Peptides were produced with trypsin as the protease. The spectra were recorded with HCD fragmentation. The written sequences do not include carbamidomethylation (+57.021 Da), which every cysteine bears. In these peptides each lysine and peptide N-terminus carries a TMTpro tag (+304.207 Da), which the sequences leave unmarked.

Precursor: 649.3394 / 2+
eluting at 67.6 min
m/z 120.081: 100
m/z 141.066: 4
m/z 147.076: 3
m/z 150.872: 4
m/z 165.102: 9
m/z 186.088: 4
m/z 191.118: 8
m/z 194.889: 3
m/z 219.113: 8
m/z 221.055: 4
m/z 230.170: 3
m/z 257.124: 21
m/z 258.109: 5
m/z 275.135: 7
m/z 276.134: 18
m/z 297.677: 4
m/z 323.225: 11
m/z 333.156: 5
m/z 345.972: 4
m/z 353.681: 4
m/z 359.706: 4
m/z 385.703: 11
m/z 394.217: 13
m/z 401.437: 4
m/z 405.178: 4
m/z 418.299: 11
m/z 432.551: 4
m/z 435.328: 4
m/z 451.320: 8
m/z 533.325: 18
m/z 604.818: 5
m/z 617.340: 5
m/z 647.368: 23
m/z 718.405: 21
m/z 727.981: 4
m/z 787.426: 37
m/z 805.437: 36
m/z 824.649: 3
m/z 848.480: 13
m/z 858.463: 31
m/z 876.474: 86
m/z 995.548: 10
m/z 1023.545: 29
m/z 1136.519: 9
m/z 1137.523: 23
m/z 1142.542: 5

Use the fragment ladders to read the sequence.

In neutral form, the 2+ precursor at m/z 649.3394 has a mass of 1296.664 Da.

From a start of one proton (1.007), the b ions read from the N-terminal end:
b1 418.299: +417.292 = L/I with the terminal +304.21
b2 533.325: +115.026 = D
b3 647.368: +114.043 = N
b4 718.405: +71.037 = A
b5 805.437: +87.032 = S
b6 876.474: +71.037 = A
b7 1023.545: +147.071 = F
Delta mass, final b ion to full peptide (MH+ minus water): 256.12 = perhaps Q + Q

The steps fix LDNASAF[256.12 Da], where a mass stands for residues that they leave open. L is written for L/I.

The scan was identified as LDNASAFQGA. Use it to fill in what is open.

QGA accounts for the 256.12 gap (calc. 256.117).
Whole peptide: calculated 1296.663 Da, measured 1296.664.

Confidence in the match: confident, 99%
Interpreted peaks:
mz,ion
120.081,F immonium
876.474,b6
787.426,b5-H2O
805.437,b5
858.463,b6-H2O
1023.545,b7
647.368,b3
257.124,y3-H2O
718.405,b4
533.325,b2
276.134,FQ internal
848.480,a6
418.299,b1
995.548,a7
191.118,AF-CO internal
219.113,AF internal
275.135,y3
258.109,y3-NH3
333.156,FQG internal
186.088,NA internal
405.178,y4-NH3
147.076,y2